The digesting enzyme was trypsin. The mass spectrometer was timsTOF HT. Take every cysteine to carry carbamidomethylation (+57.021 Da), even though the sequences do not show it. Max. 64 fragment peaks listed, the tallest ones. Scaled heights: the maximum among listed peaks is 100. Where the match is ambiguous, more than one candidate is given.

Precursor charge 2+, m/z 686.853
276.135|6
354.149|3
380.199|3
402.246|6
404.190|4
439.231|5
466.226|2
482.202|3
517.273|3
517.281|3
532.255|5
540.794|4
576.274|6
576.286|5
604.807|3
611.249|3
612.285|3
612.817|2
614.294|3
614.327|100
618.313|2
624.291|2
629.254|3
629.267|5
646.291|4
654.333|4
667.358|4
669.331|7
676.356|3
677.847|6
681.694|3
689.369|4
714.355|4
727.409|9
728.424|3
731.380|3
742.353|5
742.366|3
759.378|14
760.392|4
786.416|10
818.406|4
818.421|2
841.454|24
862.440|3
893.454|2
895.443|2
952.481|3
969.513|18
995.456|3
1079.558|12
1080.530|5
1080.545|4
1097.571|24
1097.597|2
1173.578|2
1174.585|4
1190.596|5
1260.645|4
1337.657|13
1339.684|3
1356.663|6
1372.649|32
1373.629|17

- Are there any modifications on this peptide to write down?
  No modifications to list.

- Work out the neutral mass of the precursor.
  1371.691 Da, found by subtracting 1.00728 from the m/z and multiplying the difference by 2.

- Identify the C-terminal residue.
  R (arginine).

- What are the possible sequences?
  FQQQNIPDLNR (prob. 0.99)

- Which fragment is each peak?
  276.135 (b2), 402.246 (y3), 404.190 (b3), 517.273 (y4), 532.255 (b4), 604.807 (y10-NH3++), 614.327 (y5), 629.267 (b5-NH3), 646.291 (b5), 677.847 (prec-H2O++), 727.409 (y6), 731.380 (a6), 742.353 (b6-NH3), 759.378 (b6), 841.454 (y7), 952.481 (y8-NH3), 969.513 (y8), 1079.558 (y9-H2O), 1080.545 (y9-NH3), 1097.571 (y9)
Looks chimeric with: HVVYSVTVNNKEIPNMSK, 3+, precursor 687.03. Ions: 689.369 (y6), 786.416 (b7), 818.406 (y7), 1174.585 (y10)